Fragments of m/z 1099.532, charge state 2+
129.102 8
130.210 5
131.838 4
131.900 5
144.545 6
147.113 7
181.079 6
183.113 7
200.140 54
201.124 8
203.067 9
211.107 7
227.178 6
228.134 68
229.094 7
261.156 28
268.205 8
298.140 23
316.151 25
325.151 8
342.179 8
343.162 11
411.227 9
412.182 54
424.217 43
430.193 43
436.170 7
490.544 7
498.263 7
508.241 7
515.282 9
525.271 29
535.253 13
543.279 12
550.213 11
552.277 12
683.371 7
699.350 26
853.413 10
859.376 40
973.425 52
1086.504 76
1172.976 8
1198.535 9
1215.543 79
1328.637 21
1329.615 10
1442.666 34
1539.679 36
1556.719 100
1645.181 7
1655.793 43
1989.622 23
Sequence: NLDSLVNNLELNC[+57.0215]FQYNK 99%
Formula: C95H148N26O32S
Calculated mass: 2197.0474 Da
Matched intensity: 88%
Backbone bonds with an ion: 16 of 17
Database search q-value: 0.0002
Neutral mass: 2197.049 Da
Ions assigned:
129.102 8 y1-H2O
130.210 5 n/a
131.838 4 n/a
131.900 5 n/a
144.545 6 n/a
147.113 7 y1
181.079 6 n/a
183.113 7 internal SL-H2O
200.140 54 a2
201.124 8 internal SL
203.067 9 internal DS
211.107 7 b2-NH3
227.178 6 n/a
228.134 68 b2
229.094 7 internal NN
261.156 28 y2
268.205 8 n/a
298.140 23 internal LDS-H2O
316.151 25 internal LDS
325.151 8 b3-H2O
342.179 8 internal NNL
343.162 11 b3
411.227 9 n/a
412.182 54 b4-H2O
424.217 43 y3
430.193 43 b4
436.170 7 n/a
490.544 7 n/a
498.263 7 n/a
508.241 7 n/a
515.282 9 a5
525.271 29 b5-H2O
535.253 13 y4-NH3
543.279 12 b5
550.213 11 n/a
552.277 12 y4
683.371 7 n/a
699.350 26 y5
853.413 10 b8-NH3
859.376 40 y6
973.425 52 y7
1086.504 76 y8
1172.976 8 n/a
1198.535 9 y9-NH3
1215.543 79 y9
1328.637 21 y10
1329.615 10 n/a
1442.666 34 y11
1539.679 36 y12-NH3
1556.719 100 y12
1645.181 7 n/a
1655.793 43 y13
1989.622 23 n/a

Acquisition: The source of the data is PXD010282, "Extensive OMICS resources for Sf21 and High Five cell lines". Organisms in this study: Spodoptera frugiperda and Trichoplusia ni. Experimental condition: strain: High Five; material: cells; extract: tryptic peptides, high pH reversed-phase prefractionated; method: MaxQuant Andromeda peak list, HCD FTMS. Proteolytic enzyme: trypsin. The peak lists were processed by MaxQuant, which moves fragments of known charge to their 1+ m/z.